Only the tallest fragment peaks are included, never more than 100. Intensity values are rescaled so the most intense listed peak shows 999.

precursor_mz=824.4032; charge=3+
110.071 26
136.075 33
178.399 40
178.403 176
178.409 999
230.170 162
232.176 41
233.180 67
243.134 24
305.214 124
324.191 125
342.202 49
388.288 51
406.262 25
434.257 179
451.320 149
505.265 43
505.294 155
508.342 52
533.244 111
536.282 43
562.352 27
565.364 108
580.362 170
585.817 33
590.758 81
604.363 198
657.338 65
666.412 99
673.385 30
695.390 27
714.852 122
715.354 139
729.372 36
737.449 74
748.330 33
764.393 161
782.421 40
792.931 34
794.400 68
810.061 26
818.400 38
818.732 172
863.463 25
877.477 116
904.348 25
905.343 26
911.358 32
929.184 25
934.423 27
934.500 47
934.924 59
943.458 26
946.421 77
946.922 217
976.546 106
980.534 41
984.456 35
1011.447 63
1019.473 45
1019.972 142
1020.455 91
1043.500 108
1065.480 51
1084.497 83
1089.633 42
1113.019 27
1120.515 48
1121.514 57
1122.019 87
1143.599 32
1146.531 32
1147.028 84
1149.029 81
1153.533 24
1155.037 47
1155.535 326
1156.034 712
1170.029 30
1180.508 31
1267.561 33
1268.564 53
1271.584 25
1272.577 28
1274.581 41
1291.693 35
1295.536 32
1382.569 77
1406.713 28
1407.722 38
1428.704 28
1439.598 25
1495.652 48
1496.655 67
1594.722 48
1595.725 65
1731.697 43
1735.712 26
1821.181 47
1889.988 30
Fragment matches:
* 451.32 = y1 +K[TMTpro]
* 580.36 = y2 +E
* 695.39 = y3 +D
* 782.42 = y4 +S
* 1043.50 = y6 +TC[Carbamidomethyl]
* 1180.51 = y7 +D[Cation:Na]
* 590.76 = y7²⁺
* 1295.54 = y8 +D
* 1382.57 = y9 +S
* 1495.65 = y10 +L
* 748.33 = y10²⁺
* 1594.72 = y11 +V
* 934.42 = y13²⁺ +C[Carbamidomethyl]I
* 1019.47 = y15²⁺ +AV
* 434.26 = b1 +[TMTpro]-E
* 505.29 = b2 +A
* 604.36 = b3 +V
* 764.39 = b4 +C[Carbamidomethyl]
* 877.48 = b5 +I
* 976.55 = b6 +V
* 1089.63 = b7 +L
* 1291.69 = b9 +SD
* 1428.70 = b10 +D[Cation:Na]
* 562.35 = y2-H2O
* 406.26 = a1
* 818.40 = prec-H2O³⁺
* 818.73 = prec-NH3³⁺
* 305.21 = whole tag
* 934.92 = y13²⁺ 13C
* 1496.66 = y10 13C
* 1595.73 = y11 13C
Likeliest peptide: [TMTpro]-EAVC[Carbamidomethyl]IVLSDDTC[Carbamidomethyl]SDEK[TMTpro] plus a sodium ion in place of a proton (+21.982 Da), site not determined
Match confidence: strong
Source protein: Transitional endoplasmic reticulum ATPase (VCP, P55072); Location: 66-81; Taxon: Homo sapiens

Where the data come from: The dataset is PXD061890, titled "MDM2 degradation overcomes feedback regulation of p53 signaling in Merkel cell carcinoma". Sample origin: Homo sapiens. Proteolysis: trypsin. Mass spectrometer Orbitrap Fusion Lumos, fragmentation HCD.